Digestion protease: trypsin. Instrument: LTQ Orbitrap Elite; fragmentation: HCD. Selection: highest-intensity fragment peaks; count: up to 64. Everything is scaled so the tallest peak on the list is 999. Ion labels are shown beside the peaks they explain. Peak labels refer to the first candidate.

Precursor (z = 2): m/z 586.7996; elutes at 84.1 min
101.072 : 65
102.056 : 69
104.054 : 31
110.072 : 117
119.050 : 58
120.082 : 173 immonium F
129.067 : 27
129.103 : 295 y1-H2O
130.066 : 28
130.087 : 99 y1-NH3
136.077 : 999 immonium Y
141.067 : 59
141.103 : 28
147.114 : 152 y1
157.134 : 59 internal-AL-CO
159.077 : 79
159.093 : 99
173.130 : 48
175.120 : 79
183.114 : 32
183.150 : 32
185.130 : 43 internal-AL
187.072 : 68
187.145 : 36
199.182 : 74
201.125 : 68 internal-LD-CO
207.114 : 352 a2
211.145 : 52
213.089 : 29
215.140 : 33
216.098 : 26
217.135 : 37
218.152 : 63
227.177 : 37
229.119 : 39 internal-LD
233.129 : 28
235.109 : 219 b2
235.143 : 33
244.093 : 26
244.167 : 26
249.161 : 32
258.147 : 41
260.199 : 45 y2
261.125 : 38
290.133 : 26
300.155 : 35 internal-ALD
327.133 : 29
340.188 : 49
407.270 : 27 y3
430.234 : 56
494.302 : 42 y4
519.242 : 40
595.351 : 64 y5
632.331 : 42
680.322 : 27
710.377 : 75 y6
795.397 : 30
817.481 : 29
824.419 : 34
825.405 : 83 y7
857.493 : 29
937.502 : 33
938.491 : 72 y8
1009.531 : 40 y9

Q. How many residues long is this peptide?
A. Length: 10 residues.

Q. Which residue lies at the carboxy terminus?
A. Lysine, K.

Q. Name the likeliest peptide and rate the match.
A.
#1 YALDN(deam)TSFIK (prob. 0.99)

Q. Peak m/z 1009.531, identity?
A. Assignment for m/z 1009.531: y9, i.e. the last 9 residues (ALDNTSFIK), charge 1+.

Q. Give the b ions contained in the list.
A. b2.

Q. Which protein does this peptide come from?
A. Mitochondrial outer membrane protein porin (POR1, P83781), residues 224 to 233.

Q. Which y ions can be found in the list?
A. y1, y2, y3, y4, y5, y6, y7, y8 and y9.